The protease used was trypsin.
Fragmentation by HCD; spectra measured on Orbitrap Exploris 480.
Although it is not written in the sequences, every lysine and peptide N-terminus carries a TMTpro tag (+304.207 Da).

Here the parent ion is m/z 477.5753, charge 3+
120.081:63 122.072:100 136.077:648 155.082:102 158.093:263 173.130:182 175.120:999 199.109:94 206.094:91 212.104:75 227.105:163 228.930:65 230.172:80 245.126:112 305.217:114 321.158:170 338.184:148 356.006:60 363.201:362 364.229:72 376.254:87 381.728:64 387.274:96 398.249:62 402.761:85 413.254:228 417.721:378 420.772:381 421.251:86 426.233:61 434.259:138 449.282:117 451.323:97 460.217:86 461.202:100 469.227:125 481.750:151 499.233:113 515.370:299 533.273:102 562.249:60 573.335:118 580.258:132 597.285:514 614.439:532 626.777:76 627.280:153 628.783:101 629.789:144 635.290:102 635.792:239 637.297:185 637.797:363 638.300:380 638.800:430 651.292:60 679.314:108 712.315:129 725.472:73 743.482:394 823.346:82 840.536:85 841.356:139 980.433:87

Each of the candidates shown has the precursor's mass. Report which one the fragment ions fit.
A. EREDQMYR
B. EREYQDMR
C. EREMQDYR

The answer is A, EREDQMYR.

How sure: 99%
Fragment annotation:
mz,ion
175.120,y1
136.077,imm Y
597.285,y4
417.721,b4²⁺
158.093,y1-NH3
321.158,y2-NH3
481.750,b5²⁺
338.184,y2
841.356,y6
434.259,b1
580.258,y4-NH3
712.315,y5
469.227,y3
573.335,b2-NH3
305.217,intact tag
499.233,y7²⁺
980.433,y7-NH3
823.346,y6-H2O